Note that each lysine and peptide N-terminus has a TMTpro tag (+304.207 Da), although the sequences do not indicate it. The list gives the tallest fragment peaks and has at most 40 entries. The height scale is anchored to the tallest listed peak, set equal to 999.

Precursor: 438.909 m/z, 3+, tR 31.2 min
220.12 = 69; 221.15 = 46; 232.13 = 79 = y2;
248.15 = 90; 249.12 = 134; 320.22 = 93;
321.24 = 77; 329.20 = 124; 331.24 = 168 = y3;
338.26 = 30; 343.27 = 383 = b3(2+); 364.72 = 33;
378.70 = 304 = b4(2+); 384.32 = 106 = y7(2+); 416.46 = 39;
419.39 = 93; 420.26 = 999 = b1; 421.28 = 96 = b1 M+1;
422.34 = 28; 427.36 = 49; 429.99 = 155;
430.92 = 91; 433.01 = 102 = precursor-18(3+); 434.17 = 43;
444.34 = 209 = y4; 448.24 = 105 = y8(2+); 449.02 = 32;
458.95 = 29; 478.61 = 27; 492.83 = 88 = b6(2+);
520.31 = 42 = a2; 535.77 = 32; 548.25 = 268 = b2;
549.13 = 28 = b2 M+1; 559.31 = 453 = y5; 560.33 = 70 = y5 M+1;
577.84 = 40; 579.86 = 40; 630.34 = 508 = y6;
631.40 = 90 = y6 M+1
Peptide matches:
  DQHADIVGR | 0.99
Modifications: only the fixed ones
Formula: C49[13C]7H92N16[15N]2O18
Monoisotopic mass: 1313.7013 Da
Share of listed intensity explained: 75%
Backbone bonds with an ion: 7 of 8
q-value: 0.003
Protein match: Ankyrin 2, isoform U (Ank2, M9MRX4)
Location: 1348-1356
Order taken from the database: G8-R9

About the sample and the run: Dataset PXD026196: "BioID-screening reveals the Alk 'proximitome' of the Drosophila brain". Species sampled: Drosophila melanogaster. The study maps proteins in proximity to the receptor tyrosine kinase Alk in the Drosophila larval brain by in vivo proximity labelling with BirA*, TurboID and miniTurbo fused to endogenous Alk via CRISPR/Cas9 knock-in. Biotinylated proteins were enriched on streptavidin and quantified by multiplexed TMTpro LC-MS/MS against control brains. Streptavidin pull-down of biotinylated proteins from larval brains, on-bead LysC/trypsin digestion, TMTpro labelling, high-pH reversed-phase fractionation; nanoLC C18 on Orbitrap Fusion Lumos, data-dependent SPS-MS3 reporter quantitation. Experimental condition: material: larval brain; extract: streptavidin pull-down of biotinylated proteins. The proteins were cleaved with trypsin. For these measurements the instrument was Orbitrap Fusion Lumos and fragmentation was done by CID. MS2 resolution: low (0.5 m/z tolerance).